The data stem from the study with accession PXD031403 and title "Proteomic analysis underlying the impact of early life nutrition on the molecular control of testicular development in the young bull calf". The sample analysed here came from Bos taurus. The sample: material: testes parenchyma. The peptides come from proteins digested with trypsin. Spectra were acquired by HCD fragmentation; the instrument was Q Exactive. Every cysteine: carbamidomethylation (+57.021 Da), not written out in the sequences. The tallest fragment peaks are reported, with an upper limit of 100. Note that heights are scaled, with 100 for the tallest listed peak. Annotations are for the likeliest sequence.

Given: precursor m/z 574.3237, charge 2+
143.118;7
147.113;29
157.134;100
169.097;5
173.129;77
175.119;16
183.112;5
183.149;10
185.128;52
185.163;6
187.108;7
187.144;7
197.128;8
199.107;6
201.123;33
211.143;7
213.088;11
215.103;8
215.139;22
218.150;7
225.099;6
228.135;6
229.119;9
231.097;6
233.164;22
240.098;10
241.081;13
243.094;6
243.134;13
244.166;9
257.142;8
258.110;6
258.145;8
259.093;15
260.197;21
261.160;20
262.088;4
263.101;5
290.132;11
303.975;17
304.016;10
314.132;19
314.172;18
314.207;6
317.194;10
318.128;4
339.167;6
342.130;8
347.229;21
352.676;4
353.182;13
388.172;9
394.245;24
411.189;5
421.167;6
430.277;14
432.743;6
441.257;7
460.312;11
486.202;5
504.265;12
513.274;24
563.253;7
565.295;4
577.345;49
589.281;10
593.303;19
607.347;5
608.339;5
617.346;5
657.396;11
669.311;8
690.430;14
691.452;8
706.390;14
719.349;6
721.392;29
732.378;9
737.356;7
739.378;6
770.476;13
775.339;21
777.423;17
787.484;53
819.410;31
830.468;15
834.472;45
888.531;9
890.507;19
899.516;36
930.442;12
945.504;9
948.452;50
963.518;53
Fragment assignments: 147.113 -> y1 | 260.197 -> y2 | 347.229 -> y3 | 460.312 -> y4 | 607.347 -> y5 | 721.392 -> y6 | 834.472 -> y7 | 963.518 -> y8 | 185.128 -> b2 | 314.172 -> b3 | 657.396 -> y6-64 | 770.476 -> y7-64 | 899.516 -> y8-64 | 945.504 -> y8-18 | 157.134 -> a2 | 314.207 -> internal-ISL
Match: ALELNM[Oxidation]ISLK 0.99
PTMs: oxidation on M6 | Elemental formula: C50H90N12O16S | Backbone bonds with an ion: 8 of 9 | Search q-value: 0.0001 | Source protein: Phosphoserine aminotransferase (PSAT1, A0A3S5ZPF7) | Species: Bos taurus | Precursor neutral mass: 1146.633 Da | Order not shown by the fragments: A1-L2
Likely interfering peptide: SLESDLEDLK [z=2] - 201.123 -> b2 | 504.265 -> y4 | 617.346 -> y5 | 732.378 -> y6 | 819.410 -> y7 | 948.452 -> y8